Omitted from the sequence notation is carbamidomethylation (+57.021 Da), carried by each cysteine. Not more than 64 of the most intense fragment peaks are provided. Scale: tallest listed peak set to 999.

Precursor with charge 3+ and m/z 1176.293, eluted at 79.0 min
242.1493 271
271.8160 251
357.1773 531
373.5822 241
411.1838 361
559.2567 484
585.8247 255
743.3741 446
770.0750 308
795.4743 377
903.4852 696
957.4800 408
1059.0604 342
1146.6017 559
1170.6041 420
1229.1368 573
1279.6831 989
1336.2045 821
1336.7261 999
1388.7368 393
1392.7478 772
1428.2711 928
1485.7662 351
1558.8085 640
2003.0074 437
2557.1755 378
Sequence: AMLQDIAILTGGQVISEEVGLELKDTTVEQLGR (confidence 0.90)
Formula: C152H260N40O53S; Share of listed intensity explained: 63%; Source protein: Chaperonin GroEL (groL, E6MF26); Taxon: Pseudoramibacter alactolyticus; Precursor neutral mass: 3525.857 Da; Order taken from the database: A1-D5, G11-I15, S16-L21, E22-L23, K24-D25, T26-R33
What each peak is: 903.4852 = y8 | 1146.6017 = y10 | 1388.7368 = y12 | 2003.0074 = y18 | 1229.1368 = y23^2 | 1279.6831 = y24^2 | 1336.2045 = y25^2 | 1392.7478 = y26^2 | 1428.2711 = y27^2 | 559.2567 = b5 | 743.3741 = b7 | 1170.6041 = parent-17^3 | 242.1493 = LQ internal | 357.1773 = LQD internal

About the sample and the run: Species listed for the study: Anaerostipes caccae and Pseudoramibacter alactolyticus. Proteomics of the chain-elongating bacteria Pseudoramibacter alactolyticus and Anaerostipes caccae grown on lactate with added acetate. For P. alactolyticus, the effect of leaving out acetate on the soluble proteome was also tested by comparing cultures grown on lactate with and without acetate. The sample: material: cells; time: mid-exponential phase. Proteins were cut into peptides with trypsin. The instrument was Q Exactive, and the fragmentation method was HCD.